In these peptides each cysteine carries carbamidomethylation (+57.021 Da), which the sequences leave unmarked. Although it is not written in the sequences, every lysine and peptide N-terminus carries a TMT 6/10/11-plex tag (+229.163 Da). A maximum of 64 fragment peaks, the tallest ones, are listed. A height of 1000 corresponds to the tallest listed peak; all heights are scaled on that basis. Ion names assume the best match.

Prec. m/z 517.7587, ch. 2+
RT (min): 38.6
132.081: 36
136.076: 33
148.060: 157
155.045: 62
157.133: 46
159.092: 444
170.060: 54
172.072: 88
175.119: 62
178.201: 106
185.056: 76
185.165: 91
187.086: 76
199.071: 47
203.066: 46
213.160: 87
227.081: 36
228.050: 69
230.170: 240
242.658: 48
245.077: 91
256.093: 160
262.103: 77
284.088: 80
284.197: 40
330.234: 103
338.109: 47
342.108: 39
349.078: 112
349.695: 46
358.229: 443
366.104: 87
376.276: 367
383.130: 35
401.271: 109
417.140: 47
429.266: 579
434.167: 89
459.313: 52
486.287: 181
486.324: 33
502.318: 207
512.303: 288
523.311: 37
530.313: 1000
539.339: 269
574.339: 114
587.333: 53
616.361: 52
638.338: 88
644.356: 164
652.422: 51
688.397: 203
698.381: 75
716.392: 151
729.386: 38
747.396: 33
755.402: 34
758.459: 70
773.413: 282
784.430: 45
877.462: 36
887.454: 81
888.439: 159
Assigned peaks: 148.06 y1+ | 262.10 y2+ | 358.23 b1+ | 429.27 b2+ | 530.31 b3+ | 716.39 b4+ | 773.41 b5+ | 887.45 b6+ | 245.08 y2-NH3+ | 512.30 b3-H2O+ | 698.38 b4-H2O+ | 755.40 b5-H2O+ | 330.23 a1+ | 401.27 a2+ | 502.32 a3+ | 688.40 a4+ | 172.07 internal-GN | 159.09 imm. W | 230.17 intact tag
ID: QATWGNE
Conf.: 99%
Theoretical neutral mass: 1033.5032 Da; Bonds covered: 6 of 6; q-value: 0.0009; Protein: Glutathione S-transferase Mu 6 (Gstm6, O35660); Protein positions: 212-218; Organism: Mus musculus; Measured neutral mass: 1033.503 Da; Order not shown by the fragments: none

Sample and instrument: The origin of the sample is Mus musculus. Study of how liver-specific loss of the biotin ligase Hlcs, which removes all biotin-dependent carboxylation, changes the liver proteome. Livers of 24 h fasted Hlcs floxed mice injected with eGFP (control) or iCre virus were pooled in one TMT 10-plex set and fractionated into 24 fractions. Conditions of this sample: run type: fraction series; material: liver; genotype: Hlcs floxed; time: 24 h fasted; tmt mix: eGFP-injected control and iCre-injected Hlcs liver knockout; fraction: 23. The protein sample was treated with trypsin for digestion. Recorded with HCD fragmentation (instrument: Orbitrap Fusion Lumos).